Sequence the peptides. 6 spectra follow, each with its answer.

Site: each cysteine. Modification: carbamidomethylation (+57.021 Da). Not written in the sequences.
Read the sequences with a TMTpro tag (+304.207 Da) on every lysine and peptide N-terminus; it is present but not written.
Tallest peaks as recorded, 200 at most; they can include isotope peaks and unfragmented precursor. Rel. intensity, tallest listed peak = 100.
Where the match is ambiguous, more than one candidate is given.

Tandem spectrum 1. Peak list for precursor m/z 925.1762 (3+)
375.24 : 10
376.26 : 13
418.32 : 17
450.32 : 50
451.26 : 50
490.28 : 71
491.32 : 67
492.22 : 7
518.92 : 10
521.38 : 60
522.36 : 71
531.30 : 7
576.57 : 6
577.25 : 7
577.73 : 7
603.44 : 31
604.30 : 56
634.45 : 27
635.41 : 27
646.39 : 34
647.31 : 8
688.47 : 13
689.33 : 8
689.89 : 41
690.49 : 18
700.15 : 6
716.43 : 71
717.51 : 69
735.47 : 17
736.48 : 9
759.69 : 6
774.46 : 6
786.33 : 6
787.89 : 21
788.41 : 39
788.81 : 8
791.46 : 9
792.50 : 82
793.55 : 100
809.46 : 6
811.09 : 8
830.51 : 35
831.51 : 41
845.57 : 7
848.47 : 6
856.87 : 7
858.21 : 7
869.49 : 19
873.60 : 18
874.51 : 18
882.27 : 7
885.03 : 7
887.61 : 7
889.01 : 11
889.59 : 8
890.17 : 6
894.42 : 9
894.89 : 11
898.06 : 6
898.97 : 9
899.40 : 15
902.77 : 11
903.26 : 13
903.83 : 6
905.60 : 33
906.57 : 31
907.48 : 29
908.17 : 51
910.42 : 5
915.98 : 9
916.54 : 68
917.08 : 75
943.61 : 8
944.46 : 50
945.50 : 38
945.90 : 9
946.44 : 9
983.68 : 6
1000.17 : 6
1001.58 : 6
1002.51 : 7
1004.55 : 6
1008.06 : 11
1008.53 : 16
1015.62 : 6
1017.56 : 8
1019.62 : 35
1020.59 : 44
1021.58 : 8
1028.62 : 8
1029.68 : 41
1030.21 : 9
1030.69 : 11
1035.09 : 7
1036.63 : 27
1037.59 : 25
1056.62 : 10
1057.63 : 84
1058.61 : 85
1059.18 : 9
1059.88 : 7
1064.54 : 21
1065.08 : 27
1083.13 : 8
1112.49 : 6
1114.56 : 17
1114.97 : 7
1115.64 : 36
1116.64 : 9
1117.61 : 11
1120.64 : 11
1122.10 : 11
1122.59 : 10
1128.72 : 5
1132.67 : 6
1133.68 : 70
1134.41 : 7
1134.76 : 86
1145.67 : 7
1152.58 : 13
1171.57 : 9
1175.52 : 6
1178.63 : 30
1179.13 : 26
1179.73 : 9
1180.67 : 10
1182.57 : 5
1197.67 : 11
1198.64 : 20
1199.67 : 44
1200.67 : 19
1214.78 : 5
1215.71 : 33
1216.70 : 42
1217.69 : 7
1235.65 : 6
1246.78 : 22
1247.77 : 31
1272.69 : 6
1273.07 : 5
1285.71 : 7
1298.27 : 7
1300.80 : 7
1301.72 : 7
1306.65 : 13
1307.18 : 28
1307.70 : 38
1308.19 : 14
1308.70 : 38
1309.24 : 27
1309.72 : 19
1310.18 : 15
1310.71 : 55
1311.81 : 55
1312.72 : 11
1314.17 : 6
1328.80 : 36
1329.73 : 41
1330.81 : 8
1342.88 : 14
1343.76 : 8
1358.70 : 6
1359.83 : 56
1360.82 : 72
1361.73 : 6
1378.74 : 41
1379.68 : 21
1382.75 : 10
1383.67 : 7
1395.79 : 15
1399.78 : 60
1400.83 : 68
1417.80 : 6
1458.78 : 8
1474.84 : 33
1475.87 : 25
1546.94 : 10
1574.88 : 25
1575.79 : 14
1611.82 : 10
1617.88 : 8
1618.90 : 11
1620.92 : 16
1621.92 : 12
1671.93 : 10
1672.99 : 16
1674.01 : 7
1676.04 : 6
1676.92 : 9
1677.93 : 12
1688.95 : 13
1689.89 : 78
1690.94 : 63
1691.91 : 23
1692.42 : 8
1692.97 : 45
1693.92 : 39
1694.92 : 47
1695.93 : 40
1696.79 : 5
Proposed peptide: IIDINYYPVPEACLSNKR
Certainty: 0.90
Alternatives: -
Fragment matches: 1152.58 is y7, 1378.74 is y9 +PE, 689.89 is y9^2, 1574.88 is y11 +PV, 788.41 is y11^2, 869.49 is y12^2 +Y, 1008.06 is y14^2 +NY, 1122.10 is y16^2 +DI, 1178.63 is y17^2 +I, 418.32 is b1 +I, 531.30 is b2 +I, 646.39 is b3 +D, 759.69 is b4 +I, 873.60 is b5 +N, 1036.63 is b6 +Y, 1199.67 is b7 +Y, 1395.79 is b9 +PV, 1692.97 is b12 +PEA, 983.68 is b14^2 +CL, 791.46 is y4-NH3, 1064.54 is y15^2 or y6-NH3, 647.31 is b3+i, 1200.67 is b7+i, 1379.68 is y9+i, 1575.79 is y11+i, 1693.92 is b12+i

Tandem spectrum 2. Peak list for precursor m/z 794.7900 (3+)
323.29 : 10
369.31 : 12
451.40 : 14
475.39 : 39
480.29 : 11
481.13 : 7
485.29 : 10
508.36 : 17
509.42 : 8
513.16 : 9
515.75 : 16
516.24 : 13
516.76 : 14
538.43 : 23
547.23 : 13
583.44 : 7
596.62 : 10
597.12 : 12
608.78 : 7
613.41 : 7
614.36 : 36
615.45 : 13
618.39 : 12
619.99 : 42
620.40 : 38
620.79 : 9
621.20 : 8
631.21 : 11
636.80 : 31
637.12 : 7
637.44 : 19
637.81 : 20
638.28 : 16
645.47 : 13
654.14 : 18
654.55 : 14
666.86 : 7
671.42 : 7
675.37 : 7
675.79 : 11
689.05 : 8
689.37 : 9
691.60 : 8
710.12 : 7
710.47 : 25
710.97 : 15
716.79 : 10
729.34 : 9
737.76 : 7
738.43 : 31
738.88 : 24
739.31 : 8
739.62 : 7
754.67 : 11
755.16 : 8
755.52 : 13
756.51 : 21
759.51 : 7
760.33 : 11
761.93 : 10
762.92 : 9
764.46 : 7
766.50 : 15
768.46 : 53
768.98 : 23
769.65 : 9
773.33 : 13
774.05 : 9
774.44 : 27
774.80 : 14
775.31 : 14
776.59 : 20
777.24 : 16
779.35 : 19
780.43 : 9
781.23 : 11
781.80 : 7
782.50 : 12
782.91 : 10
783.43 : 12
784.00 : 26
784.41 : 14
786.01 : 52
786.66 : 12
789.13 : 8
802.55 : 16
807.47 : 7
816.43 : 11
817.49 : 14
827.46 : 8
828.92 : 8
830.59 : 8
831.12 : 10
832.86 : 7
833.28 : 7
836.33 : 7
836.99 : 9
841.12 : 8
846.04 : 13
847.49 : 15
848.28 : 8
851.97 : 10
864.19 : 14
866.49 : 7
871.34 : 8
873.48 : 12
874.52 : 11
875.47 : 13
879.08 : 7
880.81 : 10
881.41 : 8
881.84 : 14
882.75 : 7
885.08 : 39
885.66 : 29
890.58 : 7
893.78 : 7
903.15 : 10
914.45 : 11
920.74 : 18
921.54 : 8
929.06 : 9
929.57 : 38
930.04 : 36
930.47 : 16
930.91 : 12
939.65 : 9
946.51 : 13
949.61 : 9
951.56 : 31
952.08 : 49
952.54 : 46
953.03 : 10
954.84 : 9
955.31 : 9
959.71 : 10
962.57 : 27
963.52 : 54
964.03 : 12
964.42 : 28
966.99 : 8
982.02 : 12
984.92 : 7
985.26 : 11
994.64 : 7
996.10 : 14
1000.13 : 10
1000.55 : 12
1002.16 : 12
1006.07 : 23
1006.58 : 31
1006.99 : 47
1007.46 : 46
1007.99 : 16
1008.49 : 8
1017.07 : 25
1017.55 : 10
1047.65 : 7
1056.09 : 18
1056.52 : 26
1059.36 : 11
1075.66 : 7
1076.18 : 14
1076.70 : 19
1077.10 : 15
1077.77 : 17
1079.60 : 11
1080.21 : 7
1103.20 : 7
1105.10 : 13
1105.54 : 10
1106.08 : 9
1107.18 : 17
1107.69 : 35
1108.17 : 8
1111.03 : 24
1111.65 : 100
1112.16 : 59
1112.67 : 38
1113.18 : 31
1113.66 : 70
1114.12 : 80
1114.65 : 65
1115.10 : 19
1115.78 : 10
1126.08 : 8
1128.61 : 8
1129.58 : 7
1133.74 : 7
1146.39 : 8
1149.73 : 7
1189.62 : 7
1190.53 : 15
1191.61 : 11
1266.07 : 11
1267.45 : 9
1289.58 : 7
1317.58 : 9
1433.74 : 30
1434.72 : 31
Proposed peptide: KLVGSVNLFSDENVPR
Certainty: 0.99
Alternatives: -
Fragment matches: 485.29 is y4, 614.36 is y5 +E, 729.34 is y6 +D, 816.43 is y7 +S, 963.52 is y8 +F, 1190.53 is y10 +NL, 1289.58 is y11 +V, 645.47 is y11^2, 689.05 is y12^2 +S, 1433.74 is y13 +G, 475.39 is b3^2 +KLV, 710.47 is b8^2, 784.00 is b9^2 +F, 885.08 is b11^2 +SD, 1006.99 is b13^2 +EN, 1075.66 is b5-H2O, 949.61 is b12^2 or b3, 1076.70 is y9 or b5-NH3, 615.45 is y5+i, 1191.61 is y10+i, 1434.72 is y13+i

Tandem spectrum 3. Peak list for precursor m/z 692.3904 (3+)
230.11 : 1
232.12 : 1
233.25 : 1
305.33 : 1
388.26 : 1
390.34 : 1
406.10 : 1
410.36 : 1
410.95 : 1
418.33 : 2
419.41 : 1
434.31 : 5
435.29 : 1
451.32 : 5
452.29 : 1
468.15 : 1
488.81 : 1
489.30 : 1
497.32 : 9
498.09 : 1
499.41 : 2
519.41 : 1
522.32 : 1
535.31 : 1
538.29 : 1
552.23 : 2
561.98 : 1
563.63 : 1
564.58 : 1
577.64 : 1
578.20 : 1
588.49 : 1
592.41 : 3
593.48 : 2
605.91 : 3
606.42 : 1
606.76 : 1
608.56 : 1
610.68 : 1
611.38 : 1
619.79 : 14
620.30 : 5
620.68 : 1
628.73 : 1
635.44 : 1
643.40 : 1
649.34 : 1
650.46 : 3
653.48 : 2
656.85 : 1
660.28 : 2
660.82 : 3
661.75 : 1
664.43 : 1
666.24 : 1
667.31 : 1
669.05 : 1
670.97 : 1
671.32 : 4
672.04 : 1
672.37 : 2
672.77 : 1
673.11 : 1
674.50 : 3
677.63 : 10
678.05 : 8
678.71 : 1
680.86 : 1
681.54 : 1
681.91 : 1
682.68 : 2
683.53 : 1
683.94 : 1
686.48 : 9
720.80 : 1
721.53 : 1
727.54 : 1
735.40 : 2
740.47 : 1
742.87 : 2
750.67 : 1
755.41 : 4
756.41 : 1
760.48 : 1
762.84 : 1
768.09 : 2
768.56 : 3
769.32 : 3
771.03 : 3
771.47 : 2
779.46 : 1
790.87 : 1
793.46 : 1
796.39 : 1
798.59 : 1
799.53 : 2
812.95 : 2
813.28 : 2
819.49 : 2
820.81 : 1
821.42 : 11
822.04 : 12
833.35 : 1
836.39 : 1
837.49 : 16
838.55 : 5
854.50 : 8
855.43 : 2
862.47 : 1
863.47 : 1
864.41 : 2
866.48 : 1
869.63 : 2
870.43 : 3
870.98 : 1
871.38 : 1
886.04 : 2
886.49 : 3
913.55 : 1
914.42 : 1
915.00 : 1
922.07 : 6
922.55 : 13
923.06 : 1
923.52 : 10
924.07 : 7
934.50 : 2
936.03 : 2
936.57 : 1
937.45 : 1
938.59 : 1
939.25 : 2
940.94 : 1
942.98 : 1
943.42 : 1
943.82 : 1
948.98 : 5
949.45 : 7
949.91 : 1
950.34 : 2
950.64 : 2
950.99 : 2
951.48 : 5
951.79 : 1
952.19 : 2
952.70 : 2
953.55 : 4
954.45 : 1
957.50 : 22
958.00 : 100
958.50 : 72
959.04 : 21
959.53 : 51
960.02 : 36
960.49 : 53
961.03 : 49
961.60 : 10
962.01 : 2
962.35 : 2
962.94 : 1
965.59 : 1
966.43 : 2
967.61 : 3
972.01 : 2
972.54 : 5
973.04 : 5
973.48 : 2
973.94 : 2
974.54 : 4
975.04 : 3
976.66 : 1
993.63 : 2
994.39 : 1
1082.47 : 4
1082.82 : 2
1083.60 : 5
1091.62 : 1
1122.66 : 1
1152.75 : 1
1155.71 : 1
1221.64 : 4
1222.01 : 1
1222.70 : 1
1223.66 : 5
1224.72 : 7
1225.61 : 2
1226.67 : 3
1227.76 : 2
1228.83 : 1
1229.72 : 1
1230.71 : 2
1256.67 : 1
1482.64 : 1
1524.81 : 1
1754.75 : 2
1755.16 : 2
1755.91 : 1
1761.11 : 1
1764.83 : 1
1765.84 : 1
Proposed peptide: ETGYVVERPSTTK
Certainty: 0.90
Alternatives: -
Fragment matches: 451.32 is y1 +K, 552.23 is y2 +T, 837.49 is y5 +PST, 497.32 is y6^2 +R, 660.82 is y9^2 +VVE, 771.03 is y11^2 +GY, 821.42 is y12^2 +T, 592.41 is b3 +ETG, 755.41 is b4 +Y, 854.50 is b5 +V, 953.55 is b6 +V, 1082.47 is b7 +E, 619.79 is b8^2 +R, 686.48 is parent-H2O^3, 452.29 is y1+i, 593.48 is b3+i, 756.41 is b4+i, 838.55 is y5+i, 855.43 is b5+i, 954.45 is b6+i

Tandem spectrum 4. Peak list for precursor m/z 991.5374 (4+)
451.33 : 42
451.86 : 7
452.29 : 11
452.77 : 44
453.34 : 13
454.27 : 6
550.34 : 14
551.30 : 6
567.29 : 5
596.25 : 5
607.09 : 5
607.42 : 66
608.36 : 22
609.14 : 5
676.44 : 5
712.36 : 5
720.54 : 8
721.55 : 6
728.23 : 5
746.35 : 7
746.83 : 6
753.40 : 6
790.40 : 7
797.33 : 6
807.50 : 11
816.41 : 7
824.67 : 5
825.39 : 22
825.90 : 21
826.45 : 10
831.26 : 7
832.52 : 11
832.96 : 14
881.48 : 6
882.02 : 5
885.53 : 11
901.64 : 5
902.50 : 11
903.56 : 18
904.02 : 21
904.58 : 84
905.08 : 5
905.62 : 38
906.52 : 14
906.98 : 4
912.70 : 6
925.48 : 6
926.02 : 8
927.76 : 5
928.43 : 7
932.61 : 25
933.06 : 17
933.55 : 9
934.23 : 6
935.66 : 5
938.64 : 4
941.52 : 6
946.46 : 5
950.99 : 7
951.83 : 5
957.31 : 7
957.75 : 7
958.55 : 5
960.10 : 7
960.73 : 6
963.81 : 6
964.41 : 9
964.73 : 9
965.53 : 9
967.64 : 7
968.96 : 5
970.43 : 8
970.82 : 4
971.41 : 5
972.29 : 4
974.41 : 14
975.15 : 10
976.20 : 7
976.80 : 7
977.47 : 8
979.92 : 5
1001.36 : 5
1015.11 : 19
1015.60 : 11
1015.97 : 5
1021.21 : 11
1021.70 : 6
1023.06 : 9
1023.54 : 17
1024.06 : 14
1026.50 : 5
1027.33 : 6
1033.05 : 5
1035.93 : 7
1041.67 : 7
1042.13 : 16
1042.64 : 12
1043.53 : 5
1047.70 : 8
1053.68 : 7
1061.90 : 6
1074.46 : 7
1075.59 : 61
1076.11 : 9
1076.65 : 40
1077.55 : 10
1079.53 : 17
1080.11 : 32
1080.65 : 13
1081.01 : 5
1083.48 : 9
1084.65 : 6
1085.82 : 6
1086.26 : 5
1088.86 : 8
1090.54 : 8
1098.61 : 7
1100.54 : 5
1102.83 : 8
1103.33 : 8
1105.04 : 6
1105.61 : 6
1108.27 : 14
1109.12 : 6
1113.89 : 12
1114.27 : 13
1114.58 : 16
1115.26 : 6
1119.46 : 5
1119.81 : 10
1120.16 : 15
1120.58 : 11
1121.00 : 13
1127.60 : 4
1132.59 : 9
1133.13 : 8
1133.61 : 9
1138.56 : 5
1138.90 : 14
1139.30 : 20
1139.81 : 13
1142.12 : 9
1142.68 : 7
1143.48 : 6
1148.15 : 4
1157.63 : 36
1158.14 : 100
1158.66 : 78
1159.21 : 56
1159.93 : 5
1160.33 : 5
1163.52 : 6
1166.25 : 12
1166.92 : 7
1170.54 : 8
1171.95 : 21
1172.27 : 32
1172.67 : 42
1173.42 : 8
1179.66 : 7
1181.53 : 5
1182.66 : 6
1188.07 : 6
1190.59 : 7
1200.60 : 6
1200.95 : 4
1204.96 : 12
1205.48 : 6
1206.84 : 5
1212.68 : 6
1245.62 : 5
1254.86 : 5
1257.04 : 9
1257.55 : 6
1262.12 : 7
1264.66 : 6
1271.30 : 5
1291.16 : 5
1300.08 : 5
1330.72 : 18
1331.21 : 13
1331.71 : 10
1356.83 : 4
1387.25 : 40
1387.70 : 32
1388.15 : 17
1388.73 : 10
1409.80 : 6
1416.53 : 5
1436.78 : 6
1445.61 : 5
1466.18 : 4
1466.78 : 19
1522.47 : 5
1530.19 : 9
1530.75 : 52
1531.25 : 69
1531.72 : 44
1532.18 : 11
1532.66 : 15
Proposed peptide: LDQEWVPYSTSASLYIRPTFIGTEPSLGVK
Certainty: 0.90
Alternatives: -
Fragment matches: 451.33 is y1 +K, 550.34 is y2 +V, 607.42 is y3 +G, 720.54 is y4 +L, 807.50 is y5 +S, 904.58 is y6 +P, 452.77 is y6^2, 903.56 is y14^2, 1142.12 is y18^2, 790.40 is b4, 1075.59 is b6 +WV, 1172.67 is b7 +P, 1023.06 is b15^2, 1079.53 is b16^2 +I, 1157.63 is b17^2 +R, 1530.75 is b24^2, 1015.60 is y7-H2O, 551.30 is y2+i, 608.36 is y3+i

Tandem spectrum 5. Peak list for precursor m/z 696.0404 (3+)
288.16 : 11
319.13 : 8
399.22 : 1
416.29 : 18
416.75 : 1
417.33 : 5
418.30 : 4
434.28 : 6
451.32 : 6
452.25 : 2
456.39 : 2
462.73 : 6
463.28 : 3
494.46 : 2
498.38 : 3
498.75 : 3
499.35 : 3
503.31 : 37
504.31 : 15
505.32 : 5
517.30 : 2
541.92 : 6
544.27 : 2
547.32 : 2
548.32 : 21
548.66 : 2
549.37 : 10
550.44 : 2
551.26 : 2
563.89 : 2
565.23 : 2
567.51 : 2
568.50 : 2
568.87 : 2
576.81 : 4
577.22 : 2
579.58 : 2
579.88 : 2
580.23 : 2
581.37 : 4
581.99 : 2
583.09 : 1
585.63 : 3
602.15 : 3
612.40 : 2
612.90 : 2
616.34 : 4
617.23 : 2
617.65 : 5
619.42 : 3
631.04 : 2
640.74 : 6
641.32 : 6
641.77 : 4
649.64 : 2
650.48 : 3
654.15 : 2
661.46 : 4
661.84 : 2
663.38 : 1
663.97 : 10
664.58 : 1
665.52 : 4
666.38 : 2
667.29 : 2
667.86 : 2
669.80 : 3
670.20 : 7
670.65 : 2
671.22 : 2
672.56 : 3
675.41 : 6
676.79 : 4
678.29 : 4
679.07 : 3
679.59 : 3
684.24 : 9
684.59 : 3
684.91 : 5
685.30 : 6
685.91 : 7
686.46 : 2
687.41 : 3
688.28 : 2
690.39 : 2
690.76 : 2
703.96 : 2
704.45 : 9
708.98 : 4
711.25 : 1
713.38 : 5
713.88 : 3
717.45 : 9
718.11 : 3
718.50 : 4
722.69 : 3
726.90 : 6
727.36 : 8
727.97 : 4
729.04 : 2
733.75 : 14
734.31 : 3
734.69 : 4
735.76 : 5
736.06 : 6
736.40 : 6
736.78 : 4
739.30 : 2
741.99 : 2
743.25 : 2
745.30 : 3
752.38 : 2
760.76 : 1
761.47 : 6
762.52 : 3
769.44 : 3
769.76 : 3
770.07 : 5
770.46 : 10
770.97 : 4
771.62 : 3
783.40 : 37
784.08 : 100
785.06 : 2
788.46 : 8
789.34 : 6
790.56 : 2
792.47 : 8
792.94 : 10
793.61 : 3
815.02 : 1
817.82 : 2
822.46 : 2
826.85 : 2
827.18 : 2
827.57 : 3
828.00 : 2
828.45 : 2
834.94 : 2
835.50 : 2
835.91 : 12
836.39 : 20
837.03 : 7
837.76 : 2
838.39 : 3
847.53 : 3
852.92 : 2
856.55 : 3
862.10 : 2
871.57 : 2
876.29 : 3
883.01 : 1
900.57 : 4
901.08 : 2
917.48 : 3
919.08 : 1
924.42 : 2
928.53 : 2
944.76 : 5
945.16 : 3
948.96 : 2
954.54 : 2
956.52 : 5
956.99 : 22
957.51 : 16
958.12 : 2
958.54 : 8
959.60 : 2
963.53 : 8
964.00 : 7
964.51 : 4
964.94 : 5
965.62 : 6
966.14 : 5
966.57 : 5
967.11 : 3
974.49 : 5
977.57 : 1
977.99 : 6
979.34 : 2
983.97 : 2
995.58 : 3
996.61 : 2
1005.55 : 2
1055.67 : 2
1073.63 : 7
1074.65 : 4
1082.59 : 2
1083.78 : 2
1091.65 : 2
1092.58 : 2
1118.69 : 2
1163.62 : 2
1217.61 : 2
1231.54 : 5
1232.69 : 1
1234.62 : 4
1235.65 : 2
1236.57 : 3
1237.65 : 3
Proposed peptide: LQSQYASSEATISQLR
Certainty: 0.90
Alternatives: -
Fragment matches: 288.16 is y2 +LR, 416.29 is y3 +Q, 503.31 is y4 +S, 717.45 is y6 +TI, 788.46 is y7 +A, 917.48 is y8 +E, 1091.65 is y10 +SS, 727.36 is y13^2 +QYA, 761.47 is b4, 995.58 is b6 +YA, 792.47 is b12^2, 836.39 is b13^2 +S, 956.99 is b15^2 +QL, 770.46 is y7-H2O, 783.40 is b12-H2O^2, 504.31 is y4+i, 762.52 is b4+i, 996.61 is b6+i, 1092.58 is y10+i

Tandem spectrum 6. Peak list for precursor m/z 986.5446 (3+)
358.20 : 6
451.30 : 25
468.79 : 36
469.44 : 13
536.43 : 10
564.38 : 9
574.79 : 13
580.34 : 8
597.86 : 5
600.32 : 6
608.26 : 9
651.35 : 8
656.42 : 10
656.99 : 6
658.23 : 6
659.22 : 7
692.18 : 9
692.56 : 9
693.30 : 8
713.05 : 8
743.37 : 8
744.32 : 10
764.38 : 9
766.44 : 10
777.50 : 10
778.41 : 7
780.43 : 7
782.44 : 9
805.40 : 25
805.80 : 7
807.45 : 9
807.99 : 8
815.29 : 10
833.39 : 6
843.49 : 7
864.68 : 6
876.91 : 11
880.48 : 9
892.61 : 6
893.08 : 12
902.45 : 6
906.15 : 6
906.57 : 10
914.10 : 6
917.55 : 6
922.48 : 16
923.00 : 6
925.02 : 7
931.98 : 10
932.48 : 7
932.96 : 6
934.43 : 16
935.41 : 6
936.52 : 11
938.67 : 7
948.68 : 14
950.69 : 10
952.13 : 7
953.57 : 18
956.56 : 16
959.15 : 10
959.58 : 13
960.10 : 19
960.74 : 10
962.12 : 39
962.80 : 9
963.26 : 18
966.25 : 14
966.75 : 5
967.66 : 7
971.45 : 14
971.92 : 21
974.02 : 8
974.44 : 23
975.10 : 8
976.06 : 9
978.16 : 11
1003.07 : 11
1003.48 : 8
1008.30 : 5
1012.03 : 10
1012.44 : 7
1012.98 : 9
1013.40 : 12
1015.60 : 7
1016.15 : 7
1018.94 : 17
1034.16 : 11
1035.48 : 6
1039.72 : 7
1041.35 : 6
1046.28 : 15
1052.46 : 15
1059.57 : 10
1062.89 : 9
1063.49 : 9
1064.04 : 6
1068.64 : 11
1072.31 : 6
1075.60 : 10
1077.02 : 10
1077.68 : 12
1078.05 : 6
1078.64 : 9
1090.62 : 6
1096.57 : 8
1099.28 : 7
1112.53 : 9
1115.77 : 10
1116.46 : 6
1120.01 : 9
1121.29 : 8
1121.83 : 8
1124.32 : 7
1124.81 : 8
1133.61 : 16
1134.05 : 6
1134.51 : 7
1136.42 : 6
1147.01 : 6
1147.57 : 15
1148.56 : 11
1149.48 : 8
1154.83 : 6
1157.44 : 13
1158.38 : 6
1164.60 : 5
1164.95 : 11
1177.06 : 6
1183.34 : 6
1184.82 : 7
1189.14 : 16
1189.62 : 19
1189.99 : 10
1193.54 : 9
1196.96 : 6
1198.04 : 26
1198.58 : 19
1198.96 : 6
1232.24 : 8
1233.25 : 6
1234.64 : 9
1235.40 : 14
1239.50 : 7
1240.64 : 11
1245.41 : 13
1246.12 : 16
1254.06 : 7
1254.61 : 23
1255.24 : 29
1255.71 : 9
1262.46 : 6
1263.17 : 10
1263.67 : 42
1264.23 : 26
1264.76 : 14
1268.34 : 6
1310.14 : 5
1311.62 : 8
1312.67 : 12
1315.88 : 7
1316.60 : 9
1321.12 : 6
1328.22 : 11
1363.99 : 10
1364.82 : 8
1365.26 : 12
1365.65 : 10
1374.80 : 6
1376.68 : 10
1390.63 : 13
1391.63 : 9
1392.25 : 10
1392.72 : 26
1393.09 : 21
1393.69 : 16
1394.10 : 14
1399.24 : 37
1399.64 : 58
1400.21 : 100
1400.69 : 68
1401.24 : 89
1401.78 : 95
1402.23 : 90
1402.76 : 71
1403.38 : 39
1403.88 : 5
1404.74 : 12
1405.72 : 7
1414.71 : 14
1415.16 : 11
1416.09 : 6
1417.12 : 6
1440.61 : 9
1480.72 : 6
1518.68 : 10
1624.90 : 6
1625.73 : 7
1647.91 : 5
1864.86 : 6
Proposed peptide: QMQLENVSVALEFLDRESIK
Certainty: 0.90
Alternatives: -
Fragment matches: 451.30 is y1 +K, 651.35 is y3 +SI, 780.43 is y4 +E, 936.52 is y5 +R, 468.79 is y5^2, 1164.60 is y7 +LD, 1311.62 is y8 +F, 1440.61 is y9 +E, 1624.90 is y11 +AL, 906.15 is y13^2 +SV, 1077.02 is y16^2 +ENV, 1133.61 is y17^2 +L, 1263.67 is y19^2 +MQ, 692.56 is b3 +QMQ, 805.40 is b4 +L, 934.43 is b5 +E, 1147.57 is b7 +NV, 1234.64 is b8 +S, 1404.74 is b10 +VA, 564.38 is y2 or b2, 777.50 is y10^2 or a4, 1198.04 is y18^2 or b18^2, 935.41 is b5+i, 1148.56 is b7+i, 1405.72 is b10+i, 1625.73 is y11+i

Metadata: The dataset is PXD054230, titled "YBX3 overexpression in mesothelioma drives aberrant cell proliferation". Sample origin: Homo sapiens. The study examines changes in RNA-binding proteins in malignant pleural mesothelioma using orthogonal organic phase separation (OOPS). Interfaces (RNA-bound proteins) and inputs (total proteome) of three patient-derived mesothelioma cell lines and healthy primary control cells grown under standard conditions were TMT-multiplexed and analysed, with each deposited result covering all cell lines. Conditions of this sample: material: cultured cells; mixed conditions: mesothelioma patient-derived cell lines 7T, 8T, 13T and healthy primary control cells. The digest was prepared with trypsin. Setup: Orbitrap Fusion Lumos, CID. Expect fragment mass errors of up to 0.5 m/z.